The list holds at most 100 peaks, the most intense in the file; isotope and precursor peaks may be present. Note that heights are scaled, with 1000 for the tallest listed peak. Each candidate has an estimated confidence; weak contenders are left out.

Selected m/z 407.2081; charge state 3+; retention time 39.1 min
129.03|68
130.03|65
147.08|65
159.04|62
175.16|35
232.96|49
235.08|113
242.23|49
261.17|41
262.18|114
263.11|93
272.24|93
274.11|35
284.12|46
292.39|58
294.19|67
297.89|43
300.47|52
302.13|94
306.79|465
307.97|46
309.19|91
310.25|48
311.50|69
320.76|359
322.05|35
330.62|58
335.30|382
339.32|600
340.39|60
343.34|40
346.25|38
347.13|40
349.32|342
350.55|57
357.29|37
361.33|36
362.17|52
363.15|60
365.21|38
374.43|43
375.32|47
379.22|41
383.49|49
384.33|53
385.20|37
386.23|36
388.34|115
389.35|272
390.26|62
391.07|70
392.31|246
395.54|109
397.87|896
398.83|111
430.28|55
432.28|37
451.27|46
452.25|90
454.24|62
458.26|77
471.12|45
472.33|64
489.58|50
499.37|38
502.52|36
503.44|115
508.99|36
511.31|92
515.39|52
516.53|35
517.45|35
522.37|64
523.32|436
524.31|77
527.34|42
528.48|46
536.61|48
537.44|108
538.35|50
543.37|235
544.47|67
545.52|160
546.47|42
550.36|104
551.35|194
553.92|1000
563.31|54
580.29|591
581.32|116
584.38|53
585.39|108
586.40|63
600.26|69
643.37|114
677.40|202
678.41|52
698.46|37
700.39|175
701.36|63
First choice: IKDWPGNFDK, 0.99
PTMs: none
Formula: C57H82N14O16
Theoretical neutral mass: 1218.6033 Da
Error: -0.7 ppm
Intensity explained: 39%
Ions assigned: 553.92 is y9++, 339.32 is y6++, 580.29 is y5, 523.32 is y4, 320.76 is b5++, 349.32 is b6++, 543.37 is b4, 677.40 is y6, 581.32 is y5 isotope, 262.18 is y2, 537.44 is b9++, 272.24 is b4++, 524.31 is y4 isotope, 544.47 is b4 isotope, 147.08 is y1, 678.41 is y6 isotope, 242.23 is b2, 357.29 is b3

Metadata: The digestion used trypsin. Spectra were acquired by CID fragmentation; the instrument was LTQ Orbitrap Velos. Fragment m/z values are accurate only to about 0.5.